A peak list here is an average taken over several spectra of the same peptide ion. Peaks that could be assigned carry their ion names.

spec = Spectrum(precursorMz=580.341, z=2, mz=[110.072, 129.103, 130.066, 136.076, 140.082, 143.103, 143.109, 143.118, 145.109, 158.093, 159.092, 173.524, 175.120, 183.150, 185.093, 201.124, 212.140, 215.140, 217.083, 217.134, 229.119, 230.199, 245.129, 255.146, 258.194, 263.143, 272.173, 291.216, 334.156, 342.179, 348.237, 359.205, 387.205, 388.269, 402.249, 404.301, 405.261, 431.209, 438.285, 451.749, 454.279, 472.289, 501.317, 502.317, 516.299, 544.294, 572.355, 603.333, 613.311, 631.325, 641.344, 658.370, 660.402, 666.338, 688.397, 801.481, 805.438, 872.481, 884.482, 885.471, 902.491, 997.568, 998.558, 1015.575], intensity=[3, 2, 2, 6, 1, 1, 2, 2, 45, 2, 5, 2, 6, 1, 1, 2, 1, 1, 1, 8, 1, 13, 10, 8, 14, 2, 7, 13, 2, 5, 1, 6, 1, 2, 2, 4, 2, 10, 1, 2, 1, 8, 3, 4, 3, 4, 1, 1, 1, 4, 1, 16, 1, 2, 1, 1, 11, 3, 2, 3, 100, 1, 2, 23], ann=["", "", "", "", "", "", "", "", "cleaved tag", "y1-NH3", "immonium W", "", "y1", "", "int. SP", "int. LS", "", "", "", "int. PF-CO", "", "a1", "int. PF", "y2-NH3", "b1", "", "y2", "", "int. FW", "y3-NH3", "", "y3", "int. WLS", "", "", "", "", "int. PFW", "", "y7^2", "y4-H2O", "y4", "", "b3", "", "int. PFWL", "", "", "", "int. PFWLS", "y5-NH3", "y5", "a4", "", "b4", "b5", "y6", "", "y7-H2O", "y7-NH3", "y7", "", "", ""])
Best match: [iTRAQ4plex]-LPFWLSPR (prob. 0.99)
Modified residues: an iTRAQ 4-plex tag on the N-terminus
Calculated monoisotopic mass: 1158.6671 Da
Explained intensity: 76%
Order taken from the database: none

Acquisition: The sample originates from Plasmodium falciparum. The experiment used HCD for fragmentation.